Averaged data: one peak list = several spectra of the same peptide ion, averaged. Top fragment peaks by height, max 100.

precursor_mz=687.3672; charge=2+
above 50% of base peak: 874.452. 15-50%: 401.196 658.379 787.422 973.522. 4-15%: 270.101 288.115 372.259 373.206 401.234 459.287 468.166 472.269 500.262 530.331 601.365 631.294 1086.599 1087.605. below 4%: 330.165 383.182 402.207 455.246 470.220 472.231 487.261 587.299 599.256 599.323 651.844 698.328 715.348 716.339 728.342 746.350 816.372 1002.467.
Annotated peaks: 270.101 is b3-H2O; 288.115 is b3; 330.165 is internal SEL; 372.259 is y3; 373.206 is a4; 383.182 is b4-H2O; 401.196 is b4; 402.207 is b4 13C; 459.287 is y4; 472.269 is a5; 487.261 is y10++; 500.262 is b5; 530.331 is y5; 587.299 is b6; 599.323 is y12-H2O++; 601.365 is y6; 651.844 is y13++; 658.379 is y7; 698.328 is b7-H2O; 716.339 is b7; 787.422 is y8; 874.452 is y9; 973.522 is y10; 1002.467 is b11; 1086.599 is y11; 1087.605 is y11 13C
Interpretation: ASELVSEGAASKPK (99%)
Calculated monoisotopic mass: 1372.7198 Da | Matched intensity: 89% | Order not shown by the fragments: S2-E3, K12-K14

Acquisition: The sample was obtained from Zea mays. Fragment ions were generated by CID.